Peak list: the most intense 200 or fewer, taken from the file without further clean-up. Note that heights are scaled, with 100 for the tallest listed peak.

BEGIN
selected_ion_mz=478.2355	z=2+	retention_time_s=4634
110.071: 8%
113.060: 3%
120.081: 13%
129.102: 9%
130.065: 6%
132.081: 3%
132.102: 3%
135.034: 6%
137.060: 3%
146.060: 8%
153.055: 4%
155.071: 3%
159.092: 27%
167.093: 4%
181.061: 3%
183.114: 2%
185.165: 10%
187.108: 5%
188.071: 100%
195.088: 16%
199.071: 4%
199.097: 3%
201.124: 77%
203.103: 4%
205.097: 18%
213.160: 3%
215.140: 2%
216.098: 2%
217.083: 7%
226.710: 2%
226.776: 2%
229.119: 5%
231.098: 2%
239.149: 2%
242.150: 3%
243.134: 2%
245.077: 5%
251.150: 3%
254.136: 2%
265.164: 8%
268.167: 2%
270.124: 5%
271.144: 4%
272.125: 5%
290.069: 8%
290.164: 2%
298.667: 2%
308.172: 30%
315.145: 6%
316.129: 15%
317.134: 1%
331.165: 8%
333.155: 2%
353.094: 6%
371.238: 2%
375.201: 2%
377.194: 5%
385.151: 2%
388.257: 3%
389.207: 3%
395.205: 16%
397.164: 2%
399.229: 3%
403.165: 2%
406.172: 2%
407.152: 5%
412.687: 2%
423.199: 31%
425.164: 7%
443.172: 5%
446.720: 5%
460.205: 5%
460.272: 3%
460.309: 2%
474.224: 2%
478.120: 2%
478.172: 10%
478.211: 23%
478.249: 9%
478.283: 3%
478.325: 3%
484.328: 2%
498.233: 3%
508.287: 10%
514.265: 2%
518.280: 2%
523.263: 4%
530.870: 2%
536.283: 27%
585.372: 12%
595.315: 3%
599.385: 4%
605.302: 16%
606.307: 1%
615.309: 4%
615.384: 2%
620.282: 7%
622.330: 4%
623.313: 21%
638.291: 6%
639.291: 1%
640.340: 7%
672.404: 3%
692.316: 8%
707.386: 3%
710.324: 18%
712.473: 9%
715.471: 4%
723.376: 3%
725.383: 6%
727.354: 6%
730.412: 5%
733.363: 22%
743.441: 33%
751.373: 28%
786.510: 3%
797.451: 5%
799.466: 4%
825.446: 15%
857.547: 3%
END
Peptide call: DLGHISQW
Match confidence: 99%
Mods: none
Chemical formula: C43H62N12O13
Calculated mass: 954.4559 Da
Share of listed intensity explained: 40%
Protein match: Solute carrier family 25 member 43 (SLC25A43, Q8WUT9)
Position in protein: 100-107
Species: Homo sapiens
Measured neutral mass: 954.456 Da
Assignments:
m/z 201.124: a(2)
m/z 423.199: b(4)
m/z 308.172: int. LGH
m/z 751.373: b(7)
m/z 536.283: b(5)
m/z 159.092: imm. W
m/z 733.363: b(7)-H2O
m/z 623.313: b(6)
m/z 205.097: y(1)
m/z 710.324: y(6)-NH3
m/z 395.205: a(4)
m/z 605.302: b(6)-H2O
m/z 316.129: y(2)-NH3
m/z 508.287: a(5)
m/z 110.071: imm. H
m/z 315.145: y(2)-H2O
m/z 727.354: y(6)
m/z 229.119: b(2)
m/z 723.376: a(7)
m/z 403.165: y(3)-NH3
m/z 333.155: y(2)
m/z 606.307: b(6)-H2O iso1
m/z 317.134: y(2)-NH3 iso1

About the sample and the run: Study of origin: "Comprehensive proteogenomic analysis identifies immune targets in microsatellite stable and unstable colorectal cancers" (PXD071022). Biological source: Homo sapiens. Recorded for this sample: material: primary tumor tissue (large intestine); clinical group: colorectal adenocarcinoma; extract: HLA class I peptides (W6/32 immunoprecipitation). Enzyme: none (no digestion step). Tandem mass spectra were obtained on Orbitrap Ascend.